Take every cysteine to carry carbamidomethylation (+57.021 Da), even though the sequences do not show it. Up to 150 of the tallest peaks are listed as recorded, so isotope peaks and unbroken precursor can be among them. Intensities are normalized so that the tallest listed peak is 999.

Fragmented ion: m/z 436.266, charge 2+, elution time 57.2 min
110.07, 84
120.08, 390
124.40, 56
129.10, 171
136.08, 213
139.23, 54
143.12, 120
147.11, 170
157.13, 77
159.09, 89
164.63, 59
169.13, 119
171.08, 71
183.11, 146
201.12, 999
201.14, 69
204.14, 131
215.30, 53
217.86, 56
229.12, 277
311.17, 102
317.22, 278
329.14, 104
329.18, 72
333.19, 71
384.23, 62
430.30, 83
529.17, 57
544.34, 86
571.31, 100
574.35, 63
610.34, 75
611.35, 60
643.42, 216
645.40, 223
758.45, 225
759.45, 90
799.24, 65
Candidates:
1) LDVNIGIK (confident, 98%)
Chemical formula: C39H70N10O12
Calculated monoisotopic mass: 870.5175 Da
Explained intensity: 49%
Cleavages seen: 6 of 7
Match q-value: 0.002
Taxon: Homo sapiens
Precursor neutral mass: 870.517 Da
What each peak is:
147.11: y1
317.22: y3
430.30: y4
544.34: y5
643.42: y6
758.45: y7
229.12: b2
129.10: y1-H2O
201.12: a2
384.23: internal-VNIG
759.45: y7 iso1

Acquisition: The sample under study is from Homo sapiens. The sample: material: urine; method: Orbitrap Exploris 480, FAIMS 3 compensation voltages, 180 min gradient. Protease used: trypsin. Spectra were acquired by HCD fragmentation.